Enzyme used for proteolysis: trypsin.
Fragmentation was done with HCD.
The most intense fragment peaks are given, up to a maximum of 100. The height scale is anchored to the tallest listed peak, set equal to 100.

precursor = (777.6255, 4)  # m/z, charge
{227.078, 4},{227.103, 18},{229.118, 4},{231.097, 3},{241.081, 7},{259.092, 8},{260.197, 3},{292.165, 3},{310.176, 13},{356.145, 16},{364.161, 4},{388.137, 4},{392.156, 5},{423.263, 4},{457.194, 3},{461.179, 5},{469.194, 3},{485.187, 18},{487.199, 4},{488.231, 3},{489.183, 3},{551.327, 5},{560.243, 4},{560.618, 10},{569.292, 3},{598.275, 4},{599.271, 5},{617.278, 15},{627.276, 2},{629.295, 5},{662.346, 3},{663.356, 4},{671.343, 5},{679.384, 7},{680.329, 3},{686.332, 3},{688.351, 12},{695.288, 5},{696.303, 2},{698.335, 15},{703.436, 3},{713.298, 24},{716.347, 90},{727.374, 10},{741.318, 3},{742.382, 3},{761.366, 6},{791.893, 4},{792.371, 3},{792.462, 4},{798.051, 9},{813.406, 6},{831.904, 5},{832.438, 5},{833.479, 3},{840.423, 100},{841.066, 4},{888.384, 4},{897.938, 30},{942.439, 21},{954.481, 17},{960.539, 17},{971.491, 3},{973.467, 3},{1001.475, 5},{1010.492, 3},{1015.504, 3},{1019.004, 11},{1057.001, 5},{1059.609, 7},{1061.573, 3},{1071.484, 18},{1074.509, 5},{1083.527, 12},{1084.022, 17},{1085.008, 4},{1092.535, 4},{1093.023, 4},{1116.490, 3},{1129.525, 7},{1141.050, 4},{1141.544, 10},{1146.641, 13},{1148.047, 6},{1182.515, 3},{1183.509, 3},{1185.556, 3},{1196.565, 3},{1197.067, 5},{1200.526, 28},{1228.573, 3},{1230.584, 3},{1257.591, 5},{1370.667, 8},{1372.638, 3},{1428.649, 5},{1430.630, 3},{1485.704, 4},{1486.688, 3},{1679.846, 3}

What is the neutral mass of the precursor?
The m/z less the proton mass (1.00728), all multiplied by 4, is 3106.473 Da.

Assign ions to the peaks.
y2 (310.176), y3 (423.263), y4 (551.327), y5 (679.384), y6 (792.462), y11²⁺ (727.374), y12²⁺ (791.893), y13 (1679.846), y13²⁺ (840.423), y13³⁺ (560.618), y14²⁺ (897.938), y15²⁺ (954.481), y16²⁺ (1019.004), y17²⁺ (1083.527), y18²⁺ (1148.047), y19²⁺ (1196.565), y19³⁺ (798.051), b4 (488.231), b5 (617.278), b6 (716.347), b7 (813.406), b8 (942.439), b9 (1071.484), b10 (1200.526), b12 (1428.649), y2-H2O (292.165), y5-NH3 (662.346), y13-NH3²⁺ (831.904), y16-NH3²⁺ (1010.492), y17-H2O²⁺ (1074.509), b5-H2O (599.271), b6-H2O (698.335), b10-H2O (1182.515), b10-NH3 (1183.509), a6 (688.351), PE internal (227.103), EV internal (229.118), TE internal (231.097), EE-H2O internal (241.081), EE internal (259.092), PEE internal (356.145), EEE internal (388.137), PEEE internal (485.187), TEEE internal (489.183), PEEEL internal (598.275), PEERD internal (627.276), PEEELD internal (713.298), PEERDN internal (741.318), y17²⁺+i (1084.022), y19²⁺+i (1197.067)

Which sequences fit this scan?
KTEEEVPEEELDPEERDNFLQQLYK (0.99)

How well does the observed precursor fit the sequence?
Against the calculated m/z of 777.6227, the error is +3.5 ppm.

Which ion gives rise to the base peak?
Identity of m/z 840.423: y13²⁺ - the last 13 residues (PEERDNFLQQLYK), charge 2+.